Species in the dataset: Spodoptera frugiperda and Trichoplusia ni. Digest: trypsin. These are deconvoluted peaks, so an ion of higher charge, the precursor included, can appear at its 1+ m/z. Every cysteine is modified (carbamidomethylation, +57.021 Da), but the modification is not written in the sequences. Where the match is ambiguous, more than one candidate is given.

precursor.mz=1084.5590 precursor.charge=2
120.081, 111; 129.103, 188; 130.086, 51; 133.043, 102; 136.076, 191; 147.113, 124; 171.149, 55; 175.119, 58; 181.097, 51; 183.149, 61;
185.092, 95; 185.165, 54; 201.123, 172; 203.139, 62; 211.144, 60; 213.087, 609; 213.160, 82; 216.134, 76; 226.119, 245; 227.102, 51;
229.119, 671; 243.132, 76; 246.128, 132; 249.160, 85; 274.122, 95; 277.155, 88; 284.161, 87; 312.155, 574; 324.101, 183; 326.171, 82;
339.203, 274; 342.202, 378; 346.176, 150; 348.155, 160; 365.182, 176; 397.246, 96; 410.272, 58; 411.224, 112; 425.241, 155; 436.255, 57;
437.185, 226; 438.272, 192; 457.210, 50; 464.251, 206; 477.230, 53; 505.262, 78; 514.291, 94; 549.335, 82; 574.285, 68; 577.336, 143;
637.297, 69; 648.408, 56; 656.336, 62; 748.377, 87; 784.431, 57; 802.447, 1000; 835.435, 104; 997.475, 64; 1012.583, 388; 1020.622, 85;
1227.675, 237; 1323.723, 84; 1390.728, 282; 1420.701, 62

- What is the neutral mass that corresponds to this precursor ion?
  Neutral mass = 2 × (m/z − 1.00728) = 2167.103 Da.

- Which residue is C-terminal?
  Lysine (K)

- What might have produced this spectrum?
  VELYCIYGGTPLPQIVW[Dioxidation]K (0.90)

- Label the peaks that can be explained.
  y1-18: 129.103
y1-17: 130.086
Imm-C(cam): 133.043
Imm-Y: 136.076
y1: 147.113
int PL-28: 183.149
int IV-28: 185.165
a2: 201.123
int PL: 211.144
int IV: 213.160
int PQ: 226.119
b2: 229.119
int EL: 243.132
int CI-28: 246.128
int LY-28: 249.160
int CI: 274.122
int LY: 277.155
int YC: 324.101
int LPQ: 339.203
b3: 342.202
y2-17: 348.155
y2: 365.182
int PLPQ: 436.255
int LYC: 437.185
int PQIV: 438.272
y3: 464.251
b4: 505.262
y4: 577.336
int PLPQIV: 648.408
y6: 802.447
y8: 1012.583
y11: 1227.675
y12: 1390.728

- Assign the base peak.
  Peak at m/z 802.447, assigned y6: the last 6 residues (PQIVWK), charge 1+.

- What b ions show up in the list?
  b2, b3 and b4.

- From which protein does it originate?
  Hemolin (LOC118275568, A0A9R0DWQ6, Spodoptera frugiperda), residues 258 to 275; it is shared, with other genes numbering 2.

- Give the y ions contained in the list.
  y1, y2, y3, y4, y6, y8, y11 and y12.